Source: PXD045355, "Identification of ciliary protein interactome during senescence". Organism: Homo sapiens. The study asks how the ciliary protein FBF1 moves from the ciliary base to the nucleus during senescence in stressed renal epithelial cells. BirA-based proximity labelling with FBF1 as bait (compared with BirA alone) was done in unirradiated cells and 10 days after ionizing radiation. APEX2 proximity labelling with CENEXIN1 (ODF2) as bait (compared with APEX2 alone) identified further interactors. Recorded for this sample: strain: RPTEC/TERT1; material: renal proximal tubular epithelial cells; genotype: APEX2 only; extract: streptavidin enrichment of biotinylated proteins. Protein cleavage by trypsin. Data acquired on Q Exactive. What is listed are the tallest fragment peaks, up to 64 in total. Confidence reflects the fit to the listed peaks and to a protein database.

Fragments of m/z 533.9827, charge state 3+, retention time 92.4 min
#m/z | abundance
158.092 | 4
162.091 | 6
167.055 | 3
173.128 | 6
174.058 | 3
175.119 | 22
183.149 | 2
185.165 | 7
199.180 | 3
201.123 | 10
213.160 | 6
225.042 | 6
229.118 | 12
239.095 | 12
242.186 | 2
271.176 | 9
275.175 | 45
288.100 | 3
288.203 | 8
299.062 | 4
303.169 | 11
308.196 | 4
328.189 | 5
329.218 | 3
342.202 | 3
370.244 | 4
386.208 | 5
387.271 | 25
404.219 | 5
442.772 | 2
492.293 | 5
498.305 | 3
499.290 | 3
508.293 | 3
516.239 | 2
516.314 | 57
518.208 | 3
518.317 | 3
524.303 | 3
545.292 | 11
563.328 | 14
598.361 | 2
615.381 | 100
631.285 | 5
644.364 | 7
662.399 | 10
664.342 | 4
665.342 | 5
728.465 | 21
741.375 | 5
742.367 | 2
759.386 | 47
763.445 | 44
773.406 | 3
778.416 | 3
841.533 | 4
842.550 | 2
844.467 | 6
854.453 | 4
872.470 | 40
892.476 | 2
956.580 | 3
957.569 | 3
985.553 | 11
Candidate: KLSTDVDLIVEVLR
Reliability: 0.99
Molecular formula: C71H126N18O23
Theoretical neutral mass: 1598.9243 Da
Precursor error: +1.2 ppm
Matched intensity: 65%
Bond coverage: 11 of 13
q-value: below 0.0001
Protein: La-related protein 4B (LARP4B, Q92615)
Residues: 202-215
Observed mass: 1598.926 Da
Order not fixed by the main ion series: K1-L2, T4-D5
Peak labels:
y1-NH3	158.092
int LS-CO	173.128
y1	175.119
int IV-CO	185.165
int LS	201.123
int IV	213.160
int DL	229.118
b2	242.186
y2-NH3	271.176
y2	288.203
y5++	308.196
int VDL	328.189
b3	329.218
int DLI	342.202
y3-NH3	370.244
y3	387.271
y4-H2O	498.305
y4-NH3	499.290
y4	516.314
b5	545.292
y5-NH3	598.361
y5	615.381
b6	644.364
y6	728.465
b7-H2O	741.375
b7-NH3	742.367
b7	759.386
b8-H2O	854.453
b8	872.470
y8	956.580
b9	985.553